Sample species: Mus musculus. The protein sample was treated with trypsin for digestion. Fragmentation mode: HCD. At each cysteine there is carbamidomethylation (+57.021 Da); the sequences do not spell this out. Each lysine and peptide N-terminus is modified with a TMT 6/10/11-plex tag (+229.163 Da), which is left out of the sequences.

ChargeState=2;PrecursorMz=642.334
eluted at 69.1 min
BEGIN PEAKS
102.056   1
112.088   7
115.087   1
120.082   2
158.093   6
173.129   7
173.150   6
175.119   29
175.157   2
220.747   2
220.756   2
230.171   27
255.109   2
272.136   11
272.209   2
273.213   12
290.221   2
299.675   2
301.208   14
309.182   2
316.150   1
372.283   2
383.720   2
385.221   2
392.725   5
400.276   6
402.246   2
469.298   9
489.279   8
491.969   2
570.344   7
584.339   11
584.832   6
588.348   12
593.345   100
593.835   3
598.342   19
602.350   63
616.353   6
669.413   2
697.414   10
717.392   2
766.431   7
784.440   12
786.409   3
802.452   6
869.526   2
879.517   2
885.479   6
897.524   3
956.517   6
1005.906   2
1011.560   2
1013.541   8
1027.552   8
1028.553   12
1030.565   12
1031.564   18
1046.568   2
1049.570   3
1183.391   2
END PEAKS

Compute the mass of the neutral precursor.
The m/z less the proton mass (1.00728), all multiplied by 2, is 1282.653 Da.

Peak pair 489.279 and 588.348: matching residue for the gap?
Observed difference: 99.069. Matching residue: valine (V). Residue mass: 99.068.

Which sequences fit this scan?
1. AVS[+79.9663]EVSINR - 0.99

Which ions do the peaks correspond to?
102.056	Imm-E
112.088	Imm-R-NH3
158.093	y1-NH3
175.119	y1
230.171	tag ion
272.136	y2-NH3
273.213	a1
301.208	b1
316.150	int. EVS
372.283	a2
385.221	y3-NH3
400.276	b2
402.246	y3
469.298	b3-H3PO4
489.279	y4
588.348	y5
593.345	precursor-H3PO4²⁺
598.342	b4-H3PO4
697.414	b5-H3PO4
717.392	y6
784.440	b6-H3PO4
786.409	y7-H3PO4
885.479	y8-H3PO4
897.524	b7-H3PO4
1011.560	b8-H3PO4